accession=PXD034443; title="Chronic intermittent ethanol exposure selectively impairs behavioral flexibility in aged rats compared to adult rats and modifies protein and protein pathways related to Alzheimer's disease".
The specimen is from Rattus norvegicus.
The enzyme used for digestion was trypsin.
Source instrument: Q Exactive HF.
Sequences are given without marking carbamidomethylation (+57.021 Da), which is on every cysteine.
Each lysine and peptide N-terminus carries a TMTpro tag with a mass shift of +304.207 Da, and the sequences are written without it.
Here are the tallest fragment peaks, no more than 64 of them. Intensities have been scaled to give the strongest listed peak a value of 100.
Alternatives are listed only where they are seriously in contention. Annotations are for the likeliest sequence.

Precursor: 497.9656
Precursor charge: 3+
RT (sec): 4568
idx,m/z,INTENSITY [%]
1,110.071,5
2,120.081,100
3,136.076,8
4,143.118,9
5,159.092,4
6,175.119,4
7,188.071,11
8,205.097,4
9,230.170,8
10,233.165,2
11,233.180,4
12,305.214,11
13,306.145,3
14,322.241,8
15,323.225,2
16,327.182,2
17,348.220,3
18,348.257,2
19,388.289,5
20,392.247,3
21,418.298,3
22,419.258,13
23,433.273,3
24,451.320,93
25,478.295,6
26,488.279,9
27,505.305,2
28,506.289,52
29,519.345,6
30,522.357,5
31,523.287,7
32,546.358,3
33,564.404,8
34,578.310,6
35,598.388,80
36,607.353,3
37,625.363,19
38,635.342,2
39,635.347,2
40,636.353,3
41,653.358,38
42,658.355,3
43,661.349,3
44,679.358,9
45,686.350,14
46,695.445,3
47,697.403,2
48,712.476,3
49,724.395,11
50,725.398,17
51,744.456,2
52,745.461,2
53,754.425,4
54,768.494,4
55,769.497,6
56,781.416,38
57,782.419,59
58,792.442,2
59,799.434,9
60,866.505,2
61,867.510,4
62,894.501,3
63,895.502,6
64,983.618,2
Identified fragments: 451.320 [y1], 598.388 [y2], 768.494 [y4], 419.258 [b1], 506.289 [b2], 653.358 [b3], 724.395 [b4], 781.416 [b5], 894.501 [b6], 488.279 [b2-H2O], 635.347 [b3-H2O], 478.295 [a2], 625.363 [a3], 866.505 [a6], 306.145 [SFA internal], 120.081 [imm F], 305.214 [tag ion]
Candidates, best first:
  NSFAGLFK 99%
Modifications: only the fixed ones; Theoretical neutral mass: 1490.8742 Da; Intensity explained: 63%; Cleavages seen: 7 of 7; From protein: Leucine-rich repeat transmembrane neuronal protein 1 (Lrrtm1, D4A6D8); Taxon: Rattus norvegicus; Precursor neutral mass: 1490.875 Da; Order taken from the database: none